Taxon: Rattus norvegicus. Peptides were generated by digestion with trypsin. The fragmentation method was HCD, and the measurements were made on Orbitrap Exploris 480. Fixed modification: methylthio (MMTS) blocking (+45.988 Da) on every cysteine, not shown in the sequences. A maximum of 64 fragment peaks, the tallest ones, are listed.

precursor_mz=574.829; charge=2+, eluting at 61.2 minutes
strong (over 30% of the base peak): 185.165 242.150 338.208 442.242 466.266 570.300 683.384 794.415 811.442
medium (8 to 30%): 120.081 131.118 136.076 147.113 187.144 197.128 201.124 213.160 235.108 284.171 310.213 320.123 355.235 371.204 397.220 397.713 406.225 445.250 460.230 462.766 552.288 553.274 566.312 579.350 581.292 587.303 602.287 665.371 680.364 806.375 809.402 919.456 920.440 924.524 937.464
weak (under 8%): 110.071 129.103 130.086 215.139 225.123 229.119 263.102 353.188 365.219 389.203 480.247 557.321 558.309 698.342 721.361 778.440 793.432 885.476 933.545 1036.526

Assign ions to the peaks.
y(1) +K at 147.113, y(2) +H at 284.171, y(3) +S at 371.204, y(4) +A at 442.242, y(5) +Q at 570.300, y(6) +L at 683.384, y(7) +Q at 811.442, y(7)^2 at 406.225, y(8) +L at 924.524, y(8)^2 at 462.766, b(2) +[Gln->pyro-Glu]-QI at 225.123, b(3) +L at 338.208, b(4) +Q at 466.266, b(5) +L at 579.350, b(7) +QA at 778.440, y(1)-H2O at 129.103, y(1)-NH3 at 130.086, y(5)-H2O at 552.288, y(5)-NH3 at 553.274, y(6)-H2O at 665.371, y(7)-H2O at 793.432, y(7)-NH3 at 794.415, y(7)-H2O^2 at 397.220, y(7)-NH3^2 at 397.713, a(2) at 197.128, a(3) at 310.213, prec-NH3^2 at 566.312, LQ internal at 242.150, ILQ internal at 355.235, immonium H at 110.071

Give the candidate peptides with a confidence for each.
[Gln->pyro-Glu]-QILQLQASHK [almost certain]